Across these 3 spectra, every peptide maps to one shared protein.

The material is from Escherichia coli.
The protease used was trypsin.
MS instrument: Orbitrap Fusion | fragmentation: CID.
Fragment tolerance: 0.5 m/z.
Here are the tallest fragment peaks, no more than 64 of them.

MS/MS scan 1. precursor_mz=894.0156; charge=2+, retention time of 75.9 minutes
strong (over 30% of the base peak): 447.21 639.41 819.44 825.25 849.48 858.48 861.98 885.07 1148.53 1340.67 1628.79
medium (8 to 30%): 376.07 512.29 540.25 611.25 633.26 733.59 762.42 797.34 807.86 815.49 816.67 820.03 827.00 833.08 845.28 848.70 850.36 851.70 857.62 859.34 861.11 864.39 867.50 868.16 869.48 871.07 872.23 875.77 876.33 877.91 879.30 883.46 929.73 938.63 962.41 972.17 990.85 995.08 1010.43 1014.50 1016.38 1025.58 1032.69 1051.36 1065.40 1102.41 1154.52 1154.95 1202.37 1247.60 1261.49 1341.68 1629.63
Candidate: [+229.1629]-GGPVVWLSEADAK[+229.1629] (confidence 0.99)
Peak assignments:
- 376.07: y1
- 447.21: y2
- 512.29: a4
- 540.25: b4
- 611.25: a5
- 633.26: y4
- 639.41: b5
- 762.42: y5
- 825.25: b6
- 849.48: y6
- 885.07: precursor-H2O++
- 938.63: b7
- 962.41: y7
- 1025.58: b8
- 1148.53: y8
- 1154.52: b9
- 1247.60: y9
- 1340.67: b11
- 1341.68: b11 isotope

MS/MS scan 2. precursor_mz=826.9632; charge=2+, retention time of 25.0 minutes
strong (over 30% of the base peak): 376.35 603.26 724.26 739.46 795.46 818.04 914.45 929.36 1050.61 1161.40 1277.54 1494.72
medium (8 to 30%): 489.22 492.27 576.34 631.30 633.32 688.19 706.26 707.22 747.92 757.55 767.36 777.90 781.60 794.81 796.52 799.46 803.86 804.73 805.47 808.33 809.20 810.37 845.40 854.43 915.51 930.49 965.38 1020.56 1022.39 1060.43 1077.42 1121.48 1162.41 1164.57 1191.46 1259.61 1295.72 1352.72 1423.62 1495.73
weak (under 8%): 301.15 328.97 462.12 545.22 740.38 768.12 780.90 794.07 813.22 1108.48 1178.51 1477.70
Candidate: [+229.1629]-AGMNPVDYTVK[+229.1629] (confidence 0.99)
Peak assignments:
- 301.15: b1
- 376.35: y1
- 489.22: b3
- 576.34: y3
- 603.26: b4
- 739.46: y4
- 740.38: y4 isotope
- 799.46: b6
- 818.04: precursor-H2O++
- 854.43: y5
- 914.45: b7
- 915.51: b7 isotope
- 1050.61: y7
- 1060.43: b8-NH3
- 1077.42: b8
- 1164.57: y8
- 1178.51: b9
- 1259.61: b10-H2O
- 1277.54: b10
- 1295.72: y9
- 1352.72: y10

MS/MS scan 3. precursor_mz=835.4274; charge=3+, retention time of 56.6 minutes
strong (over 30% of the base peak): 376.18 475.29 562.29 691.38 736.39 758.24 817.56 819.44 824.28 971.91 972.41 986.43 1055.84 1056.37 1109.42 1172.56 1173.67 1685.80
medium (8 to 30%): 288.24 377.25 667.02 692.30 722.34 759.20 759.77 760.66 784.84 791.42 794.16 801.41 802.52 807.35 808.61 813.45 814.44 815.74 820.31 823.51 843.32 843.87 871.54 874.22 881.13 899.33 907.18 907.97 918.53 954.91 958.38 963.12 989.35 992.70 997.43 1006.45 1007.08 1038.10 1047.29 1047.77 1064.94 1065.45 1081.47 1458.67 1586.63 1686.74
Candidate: [+229.1629]-NIDWLDGEGNDQVQESVK[+229.1629] (confidence 0.99)
Peak assignments:
- 376.18: y1
- 377.25: y1 isotope
- 475.29: y2
- 562.29: y3
- 667.02: y10++
- 691.38: y4
- 692.30: y4 isotope
- 722.34: y11-H2O++
- 758.24: b4
- 759.77: y12++
- 784.84: b12-H2O++
- 794.16: b12++
- 801.41: y5-H2O
- 817.56: y13++
- 819.44: y5
- 820.31: y5 isotope
- 843.87: b13++
- 871.54: b5
- 874.22: y14++
- 918.53: y6
- 963.12: b15-H2O++
- 971.91: b15++
- 986.43: b6
- 1006.45: b16-H2O++
- 1065.45: b17++
- 1081.47: y17++
- 1172.56: b8
- 1173.67: b8 isotope
- 1458.67: b11
- 1586.63: b12
- 1685.80: b13
- 1686.74: b13 isotope

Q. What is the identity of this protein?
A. Respiratory nitrate reductase 1 alpha chain (narG, P09152).

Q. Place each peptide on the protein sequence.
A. AGMNPVDYTVK (676-686), GGPVVWLSEADAK (1114-1126), NIDWLDGEGNDQVQESVK (1230-1247).

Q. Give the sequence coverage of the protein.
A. 42 of 1247 residues covered (3%).